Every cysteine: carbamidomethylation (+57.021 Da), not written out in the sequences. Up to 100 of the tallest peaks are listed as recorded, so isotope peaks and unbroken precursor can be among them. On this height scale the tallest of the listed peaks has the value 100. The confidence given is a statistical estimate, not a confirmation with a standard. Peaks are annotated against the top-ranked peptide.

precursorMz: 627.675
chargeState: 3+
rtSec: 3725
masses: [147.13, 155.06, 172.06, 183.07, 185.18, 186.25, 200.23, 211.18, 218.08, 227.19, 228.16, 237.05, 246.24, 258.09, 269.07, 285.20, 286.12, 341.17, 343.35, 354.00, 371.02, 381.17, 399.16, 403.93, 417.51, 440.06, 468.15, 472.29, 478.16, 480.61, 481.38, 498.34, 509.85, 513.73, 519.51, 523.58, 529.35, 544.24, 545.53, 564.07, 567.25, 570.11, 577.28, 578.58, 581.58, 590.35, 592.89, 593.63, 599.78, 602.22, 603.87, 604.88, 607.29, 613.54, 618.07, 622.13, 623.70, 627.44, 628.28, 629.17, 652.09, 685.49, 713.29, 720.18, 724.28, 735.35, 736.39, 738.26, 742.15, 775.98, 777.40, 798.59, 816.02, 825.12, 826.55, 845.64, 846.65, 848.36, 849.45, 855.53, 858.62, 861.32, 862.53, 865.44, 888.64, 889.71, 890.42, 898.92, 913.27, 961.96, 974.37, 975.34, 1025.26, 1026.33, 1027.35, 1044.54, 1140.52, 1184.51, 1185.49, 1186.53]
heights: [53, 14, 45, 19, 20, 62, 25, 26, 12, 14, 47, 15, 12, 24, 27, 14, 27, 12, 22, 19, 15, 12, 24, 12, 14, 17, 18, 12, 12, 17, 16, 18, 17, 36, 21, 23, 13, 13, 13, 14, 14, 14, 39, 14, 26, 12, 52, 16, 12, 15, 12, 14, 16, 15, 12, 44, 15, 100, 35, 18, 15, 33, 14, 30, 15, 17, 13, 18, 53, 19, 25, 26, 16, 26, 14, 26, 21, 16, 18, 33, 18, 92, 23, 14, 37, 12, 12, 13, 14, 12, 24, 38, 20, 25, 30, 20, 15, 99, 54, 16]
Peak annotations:
* 1184.51 = y11
* 861.32 = y8
* 1185.49 = y11 13C
* 742.15 = y14++
* 147.13 = y1
* 592.89 = y11++
* 172.06 = b2
* 577.28 = y5
* 685.49 = y13++
* 855.53 = y16++
* 286.12 = b3
* 269.07 = b3-NH3
* 798.59 = y15++
* 777.40 = b8-NH3
* 399.16 = b4
* 258.09 = a3
* 155.06 = b2-NH3
* 544.24 = y10++
* 381.17 = b4-H2O
* 218.08 = y2
Sequence: NGNIIGKPILGNIDDEAK
P(correct): 99%
Molecular formula: C81H137N23O28 | Calculated monoisotopic mass: 1880.0003 Da | Intensity explained: 32% | Backbone bonds with an ion: 10 of 17 | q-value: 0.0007 | Source protein: Antioxidant, AhpC/TSA family (HMPREF0389_01080, D6GQV4) | Protein's organism: Filifactor alocis | Stretches of unproven order: N1-G2, G6-K7, G11-I13, D14-E16

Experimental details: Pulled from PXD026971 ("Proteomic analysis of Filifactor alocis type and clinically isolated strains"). The sample material stems from Filifactor alocis. The protein sample was treated with trypsin for digestion. Instrument: Orbitrap Fusion (fragmentation by HCD). Fragment masses are of low resolution, good to about 0.5 m/z.